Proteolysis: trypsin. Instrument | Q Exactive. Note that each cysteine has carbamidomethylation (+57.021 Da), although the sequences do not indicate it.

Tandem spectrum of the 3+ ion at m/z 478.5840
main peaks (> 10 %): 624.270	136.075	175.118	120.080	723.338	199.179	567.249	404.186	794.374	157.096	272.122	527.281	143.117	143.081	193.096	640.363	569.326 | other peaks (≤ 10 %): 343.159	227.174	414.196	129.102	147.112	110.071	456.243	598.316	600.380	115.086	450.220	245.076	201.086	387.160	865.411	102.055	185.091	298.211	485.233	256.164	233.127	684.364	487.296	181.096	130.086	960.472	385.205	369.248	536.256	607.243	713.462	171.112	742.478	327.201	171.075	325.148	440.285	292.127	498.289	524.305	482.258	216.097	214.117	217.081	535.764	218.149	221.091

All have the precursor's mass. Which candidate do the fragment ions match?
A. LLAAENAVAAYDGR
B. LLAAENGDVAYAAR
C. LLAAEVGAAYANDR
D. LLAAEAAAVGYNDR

Select D (LLAAEAAAVGYNDR).

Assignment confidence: 99%
Annotated peaks: 102.055 -> Imm-E, 115.086 -> int AA-CO, 129.102 -> int VG-CO, 136.075 -> Imm-Y, 143.081 -> int AA, 143.117 -> int AV-CO, 157.096 -> int VG, 171.112 -> int AV, 175.118 -> y1, 193.096 -> int GY-CO, 199.179 -> a2, 201.086 -> int AE, 214.117 -> int AAA, 221.091 -> int GY, 227.174 -> b2, 256.164 -> int LAA, 272.122 -> int AAE, 298.211 -> b3, 343.159 -> int AAEA, 369.248 -> b4, 385.205 -> int LAAE, 387.160 -> y3-NH3, 404.186 -> y3, 498.289 -> b5, 567.249 -> y4, 569.326 -> b6, 607.243 -> y5-NH3, 624.270 -> y5, 640.363 -> b7, 723.338 -> y6, 794.374 -> y7, 865.411 -> y8